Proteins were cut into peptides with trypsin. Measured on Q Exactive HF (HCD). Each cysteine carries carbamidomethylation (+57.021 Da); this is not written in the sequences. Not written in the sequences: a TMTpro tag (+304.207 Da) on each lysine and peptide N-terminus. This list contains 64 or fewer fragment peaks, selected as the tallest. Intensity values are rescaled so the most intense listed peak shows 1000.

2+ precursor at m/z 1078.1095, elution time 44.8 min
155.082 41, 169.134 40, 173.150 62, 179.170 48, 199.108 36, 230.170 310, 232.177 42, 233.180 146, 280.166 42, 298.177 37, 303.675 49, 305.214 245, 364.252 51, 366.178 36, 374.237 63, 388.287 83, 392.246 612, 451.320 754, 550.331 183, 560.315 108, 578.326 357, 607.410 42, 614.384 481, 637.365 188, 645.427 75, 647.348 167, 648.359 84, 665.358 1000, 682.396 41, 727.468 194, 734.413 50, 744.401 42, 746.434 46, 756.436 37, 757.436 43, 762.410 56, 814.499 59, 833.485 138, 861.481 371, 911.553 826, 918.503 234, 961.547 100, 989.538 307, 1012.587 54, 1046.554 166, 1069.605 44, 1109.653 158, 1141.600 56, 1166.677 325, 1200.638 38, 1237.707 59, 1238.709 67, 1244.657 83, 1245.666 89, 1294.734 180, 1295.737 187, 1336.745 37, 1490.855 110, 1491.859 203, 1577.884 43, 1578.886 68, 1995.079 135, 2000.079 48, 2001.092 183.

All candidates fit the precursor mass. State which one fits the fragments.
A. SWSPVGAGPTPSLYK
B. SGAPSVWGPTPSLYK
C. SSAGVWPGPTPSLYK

SWSPVGAGPTPSLYK, candidate A.

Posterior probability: 0.99
Fragment annotation:
int. GP 155.082
int. PT 199.108
int. PSL-H2O 280.166
int. PSL 298.177
cleaved tag 305.214
a_1 364.252
b_1 392.246
y_1 451.320
a_2 550.331
b_2-H2O 560.315
b_2 578.326
y_2 614.384
a_3 637.365
b_3-H2O 647.348
b_3 665.358
y_3 727.468
a_4 734.413
b_4-H2O 744.401
b_4 762.410
y_4 814.499
a_5 833.485
b_5 861.481
y_5 911.553
b_6 918.503
a_7 961.547
b_7 989.538
b_8 1046.554
y_7 1109.653
y_8 1166.677
y_9 1237.707
y_9 isotope 1238.709
b_10 1244.657
b_10 isotope 1245.666
y_10 1294.734
y_10 isotope 1295.737
y_12 1490.855
y_13 1577.884
y_13 isotope 1578.886